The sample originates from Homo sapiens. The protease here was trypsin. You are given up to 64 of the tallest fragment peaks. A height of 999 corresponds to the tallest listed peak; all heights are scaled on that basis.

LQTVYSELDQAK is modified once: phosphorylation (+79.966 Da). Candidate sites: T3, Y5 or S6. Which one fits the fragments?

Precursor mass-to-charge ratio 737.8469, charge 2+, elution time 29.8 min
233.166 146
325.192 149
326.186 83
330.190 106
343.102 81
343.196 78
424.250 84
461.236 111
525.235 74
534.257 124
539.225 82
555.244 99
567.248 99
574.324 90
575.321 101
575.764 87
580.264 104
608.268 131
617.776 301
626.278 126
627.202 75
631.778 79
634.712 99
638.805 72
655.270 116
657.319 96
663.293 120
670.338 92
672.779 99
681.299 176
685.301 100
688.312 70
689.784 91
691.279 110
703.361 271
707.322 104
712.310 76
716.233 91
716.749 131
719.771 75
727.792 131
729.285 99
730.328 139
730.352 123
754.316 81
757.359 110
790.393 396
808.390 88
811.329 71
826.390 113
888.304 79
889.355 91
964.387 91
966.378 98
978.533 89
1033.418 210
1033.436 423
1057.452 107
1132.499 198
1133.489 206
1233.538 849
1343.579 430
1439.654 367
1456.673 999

The site is Y5, that is, LQTVY[Phospho]SELDQAK. ion(s): b5 at 685.301 and y7 at 790.393 | fits: Y5 | does not fit: S6. The ion evidence from b3 at 343.196, y8 at 1033.418 and y9 at 1132.499 matches a modified Y5 and not a modification on T3.

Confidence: 99%
Peak identities:
461.24,y4
574.32,y5
703.36,y6
790.39,y7
1033.42,y8
1132.50,y9
1233.54,y10
681.30,y11^2+
343.20,b3
685.30,b5
608.27,y10-18^2+
1343.58,y11-18
672.78,y11-17^2+
325.19,b3-18
424.25,b4-18
754.32,b6-18